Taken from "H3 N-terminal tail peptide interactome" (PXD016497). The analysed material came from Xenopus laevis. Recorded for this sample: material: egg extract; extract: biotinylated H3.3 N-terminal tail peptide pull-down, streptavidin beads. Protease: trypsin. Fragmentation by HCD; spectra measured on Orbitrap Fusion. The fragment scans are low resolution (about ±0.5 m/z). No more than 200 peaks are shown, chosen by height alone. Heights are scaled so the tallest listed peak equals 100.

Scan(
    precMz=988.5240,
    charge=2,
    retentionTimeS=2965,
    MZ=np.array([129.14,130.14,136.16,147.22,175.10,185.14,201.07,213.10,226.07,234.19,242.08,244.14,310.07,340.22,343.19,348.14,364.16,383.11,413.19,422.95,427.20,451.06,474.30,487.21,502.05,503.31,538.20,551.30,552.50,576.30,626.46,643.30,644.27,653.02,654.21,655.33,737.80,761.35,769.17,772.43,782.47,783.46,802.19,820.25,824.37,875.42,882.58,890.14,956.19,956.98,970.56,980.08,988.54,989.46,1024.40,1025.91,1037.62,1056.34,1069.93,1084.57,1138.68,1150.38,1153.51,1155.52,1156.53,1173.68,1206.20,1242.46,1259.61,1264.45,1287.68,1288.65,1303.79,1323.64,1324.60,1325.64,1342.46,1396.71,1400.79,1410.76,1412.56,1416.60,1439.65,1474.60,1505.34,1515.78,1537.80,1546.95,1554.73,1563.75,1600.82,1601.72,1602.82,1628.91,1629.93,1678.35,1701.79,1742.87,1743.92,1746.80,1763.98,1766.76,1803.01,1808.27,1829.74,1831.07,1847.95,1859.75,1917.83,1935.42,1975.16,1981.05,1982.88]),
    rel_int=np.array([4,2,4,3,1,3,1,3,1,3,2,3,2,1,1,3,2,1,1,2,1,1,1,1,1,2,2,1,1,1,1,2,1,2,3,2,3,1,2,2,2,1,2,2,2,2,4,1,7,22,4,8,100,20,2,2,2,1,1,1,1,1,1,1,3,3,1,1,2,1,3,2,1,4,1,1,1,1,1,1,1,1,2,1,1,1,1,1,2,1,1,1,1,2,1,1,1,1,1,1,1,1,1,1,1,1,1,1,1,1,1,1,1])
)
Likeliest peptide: LVAEYLNGAVREEAINSK
Estimated confidence: 0.99
Alternative assignments: nothing close
Modifications: none; Monoisotopic mass: 1975.0375 Da; Precursor mass error: -2.0 ppm; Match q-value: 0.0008; Precursor neutral mass: 1975.033 Da
Fragment ions:
  129.14 y1-H2O+
  136.16 imm Y
  147.22 y1+
  185.14 a2+
  213.10 b2+
  234.19 y2+
  348.14 y3+
  413.19 b4+
  576.30 b5+
  643.30 y6-H2O+
  772.43 y7-H2O+
  782.47 y14++
  882.58 y16++
  1155.52 y11-H2O+
  1156.53 y11-NH3+
  1173.68 y11+
  1287.68 y12+
  1288.65 y12+ iso1
  1400.79 y13+
  1515.78 b14+
  1546.95 y14-NH3+
  1563.75 y14+
  1628.91 b15+
  1629.93 b15+ iso1
  1742.87 b16+
  1743.92 b16+ iso1
  1763.98 y16+